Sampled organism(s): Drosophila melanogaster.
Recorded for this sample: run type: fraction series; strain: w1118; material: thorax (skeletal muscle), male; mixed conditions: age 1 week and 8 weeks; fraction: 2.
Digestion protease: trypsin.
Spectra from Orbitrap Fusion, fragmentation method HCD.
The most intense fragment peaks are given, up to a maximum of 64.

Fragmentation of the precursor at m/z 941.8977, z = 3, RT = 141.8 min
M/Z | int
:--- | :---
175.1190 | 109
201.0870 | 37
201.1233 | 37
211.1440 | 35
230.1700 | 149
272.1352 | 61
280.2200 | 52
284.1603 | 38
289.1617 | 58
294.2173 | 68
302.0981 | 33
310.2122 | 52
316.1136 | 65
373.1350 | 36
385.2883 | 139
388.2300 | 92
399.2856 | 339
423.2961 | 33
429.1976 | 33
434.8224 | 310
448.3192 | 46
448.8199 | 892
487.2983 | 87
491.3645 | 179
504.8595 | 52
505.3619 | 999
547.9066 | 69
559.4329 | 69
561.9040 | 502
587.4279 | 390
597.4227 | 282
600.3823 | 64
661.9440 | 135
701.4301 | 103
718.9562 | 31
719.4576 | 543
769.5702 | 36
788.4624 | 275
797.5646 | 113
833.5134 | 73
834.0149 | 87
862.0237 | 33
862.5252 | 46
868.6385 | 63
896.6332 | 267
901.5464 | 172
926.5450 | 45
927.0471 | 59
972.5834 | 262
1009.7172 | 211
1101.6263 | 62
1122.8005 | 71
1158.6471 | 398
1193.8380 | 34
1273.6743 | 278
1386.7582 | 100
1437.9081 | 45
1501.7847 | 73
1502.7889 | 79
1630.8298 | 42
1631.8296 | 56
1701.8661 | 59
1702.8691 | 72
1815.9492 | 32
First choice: [TMT6plex]-K[TMT6plex]PLVIIAEDIDGEALSTLVVNR
Confidence in the match: probable, 90%
Molecular formula: C121[13C]8H221N29[15N]2O38
Calculated monoisotopic mass: 2822.6523 Da
Precursor neutral mass: 2822.671 Da
Peak assignments: b5²⁺ at 505.3619, b4²⁺ at 448.8199, b9²⁺ at 719.4576, b6²⁺ at 561.9040, y11 at 1158.6471, b1 at 587.4279, b3²⁺ at 399.2856, b7²⁺ at 597.4227, y12 at 1273.6743, y7 at 788.4624, b4 at 896.6332, y9 at 972.5834, b5 at 1009.7172, y8 at 901.5464, tag ion at 230.1700, b8²⁺ at 661.9440, b3 at 797.5646, y1 at 175.1190, y6 at 701.4301, y13 at 1386.7582, y3 at 388.2300, y4 at 487.2983, b11²⁺ iso1 at 834.0149, y14 iso1 at 1502.7889, y14 at 1501.7847, b11²⁺ at 833.5134, y16 iso1 at 1702.8691, b6 at 1122.8005, a1 at 559.4329, b1²⁺ at 294.2173, internal-AED at 316.1136, y5 at 600.3823, a4 at 868.6385, y10 at 1101.6263, y2-NH3 at 272.1352, y16 at 1701.8661, b13²⁺ iso1 at 927.0471, y2 at 289.1617, y15 iso1 at 1631.8296, internal-PLV at 310.2122, b12²⁺ iso1 at 862.5252, b9 at 1437.9081, b13²⁺ at 926.5450, y15 at 1630.8298, internal-LS at 201.1233, internal-AE at 201.0870, a3 at 769.5702, internal-DGEA at 373.1350, internal-PL at 211.1440, b7 at 1193.8380, internal-PLVI at 423.2961, b12²⁺ at 862.0237, internal-IAED at 429.1976, internal-DGE at 302.0981